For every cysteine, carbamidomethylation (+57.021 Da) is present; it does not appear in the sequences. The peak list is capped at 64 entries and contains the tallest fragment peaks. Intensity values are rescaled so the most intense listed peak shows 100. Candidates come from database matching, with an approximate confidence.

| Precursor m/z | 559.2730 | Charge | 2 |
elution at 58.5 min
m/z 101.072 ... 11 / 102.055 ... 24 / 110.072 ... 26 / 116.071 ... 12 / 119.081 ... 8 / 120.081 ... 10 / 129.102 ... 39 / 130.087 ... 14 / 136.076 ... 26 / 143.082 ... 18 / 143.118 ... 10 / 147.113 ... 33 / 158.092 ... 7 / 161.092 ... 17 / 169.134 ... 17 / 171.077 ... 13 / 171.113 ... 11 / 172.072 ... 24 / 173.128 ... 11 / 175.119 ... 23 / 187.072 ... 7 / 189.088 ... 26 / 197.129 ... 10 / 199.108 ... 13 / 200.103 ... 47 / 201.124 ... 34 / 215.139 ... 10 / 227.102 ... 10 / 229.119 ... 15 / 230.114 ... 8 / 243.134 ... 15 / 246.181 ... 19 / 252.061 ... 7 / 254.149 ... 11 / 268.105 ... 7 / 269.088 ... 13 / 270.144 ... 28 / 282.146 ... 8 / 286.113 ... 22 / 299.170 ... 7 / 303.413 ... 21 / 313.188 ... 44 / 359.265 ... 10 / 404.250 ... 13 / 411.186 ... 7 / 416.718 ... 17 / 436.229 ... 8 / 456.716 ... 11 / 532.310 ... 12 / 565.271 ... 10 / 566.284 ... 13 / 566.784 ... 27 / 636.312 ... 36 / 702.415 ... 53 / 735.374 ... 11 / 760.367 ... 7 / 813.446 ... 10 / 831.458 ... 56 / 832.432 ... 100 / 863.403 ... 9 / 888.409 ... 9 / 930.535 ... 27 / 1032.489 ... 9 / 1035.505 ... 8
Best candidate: NGNPVAENFR, 99%
Modified residues: none; Elemental formula: C47H72N16O16; Precursor mass error: +0.2 ppm; Cleavages seen: 7 of 9; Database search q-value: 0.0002; Source protein: Prostaglandin reductase 2 (PTGR2, Q8N8N7); Precursor neutral mass: 1116.531 Da
Assigned peaks: y1+ = 175.119 | y3+ = 436.229 | y4+ = 565.271 | y5+ = 636.312 | y6+ = 735.374 | y7+ = 832.432 | y7++ = 416.718 | b2+ = 172.072 | b3+ = 286.113 | y1-NH3+ = 158.092 | b3-H2O+ = 268.105 | b3-NH3+ = 269.088 | Imm-E = 102.055 | Imm-F = 120.081

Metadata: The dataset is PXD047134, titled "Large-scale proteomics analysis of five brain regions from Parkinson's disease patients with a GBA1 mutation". Sample from Homo sapiens. Experimental condition: material: brain tissue; clinical group: idiopathic Parkinson's disease. The digestion used trypsin. Peptides were fragmented with HCD and the spectra were recorded on Q Exactive HF.